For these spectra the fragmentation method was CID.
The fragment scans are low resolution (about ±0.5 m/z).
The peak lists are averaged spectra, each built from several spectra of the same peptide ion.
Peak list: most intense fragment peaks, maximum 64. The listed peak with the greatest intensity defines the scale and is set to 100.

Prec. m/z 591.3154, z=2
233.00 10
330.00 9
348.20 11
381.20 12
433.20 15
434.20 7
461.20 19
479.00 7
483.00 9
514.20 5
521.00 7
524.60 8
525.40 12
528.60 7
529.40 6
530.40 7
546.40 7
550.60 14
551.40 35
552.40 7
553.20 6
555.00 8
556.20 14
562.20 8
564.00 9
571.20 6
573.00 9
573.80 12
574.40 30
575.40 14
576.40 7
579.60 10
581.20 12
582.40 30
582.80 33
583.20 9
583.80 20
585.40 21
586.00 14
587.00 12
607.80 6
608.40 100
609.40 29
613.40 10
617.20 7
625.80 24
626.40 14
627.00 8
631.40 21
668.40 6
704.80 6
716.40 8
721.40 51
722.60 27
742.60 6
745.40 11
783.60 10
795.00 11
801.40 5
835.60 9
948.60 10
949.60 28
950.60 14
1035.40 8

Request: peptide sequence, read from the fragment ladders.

The precursor at m/z 591.3154 with charge 2+ has a neutral mass of 1180.616 Da.

y ions in order from the C-terminus, measured from water plus a proton (19.018):
y? 381.20: +362.18 = a gap that this step does not resolve
y? 551.40: +170.20 = a gap that may be A + V, or G + L/I (this step gives no order)
y? 608.40: +57.00 = G
y? 721.40: +113.00 = L/I
y? 949.60: +228.20 = a gap that may be D + L/I, or E + V, or M + P, or N + N (this step gives no order)
MH+ exceeds the last y ion by 232.02, corresponding to a gap that may be C + E, or M + T (this step gives no order)

b ladder as read from the N-terminus, with a proton (1.007) as the base:
b2 233.00: +231.99 = a gap that may be C + E, or M + T (this step gives no order)
b3 348.20: +115.20 = D
b4 461.20: +113.00 = L/I
b5 574.40: +113.20 = L/I
b6 631.40: +57.00 = G
b8 801.40: +170.00 = a gap that may be A + V, or G + L/I (this step gives no order)
b9 948.60: +147.20 = F
b10 1035.40: +86.80 = S
Last b ion to MH+ minus water: 128.21 = K/Q

The steps fix [231.99 Da]DLLG[170.00 Da]FS(K/Q), where a mass stands for residues that they leave open. L = Leu or Ile.

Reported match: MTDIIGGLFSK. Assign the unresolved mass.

Gap 231.99 -> MT (232.088)
Gap 170.00 -> GL (170.106)
Total: 1180.616 Da calculated, 1180.616 Da from the precursor.

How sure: confident, 99%
Assignments:
381.20: y_3
551.40: y_5
608.40: y_6
721.40: y_7
949.60: y_9
233.00: b_2
348.20: b_3
461.20: b_4
574.40: b_5
631.40: b_6
801.40: b_8
948.60: b_9
1035.40: b_10
556.20: b_5-H2O
613.40: b_6-H2O
783.60: b_8-H2O
433.20: a_4
546.40: a_5
582.80: parent-H2O^2
552.40: y_5 M+1
575.40: b_5 M+1
609.40: y_6 M+1
722.60: y_7 M+1
950.60: y_9 M+1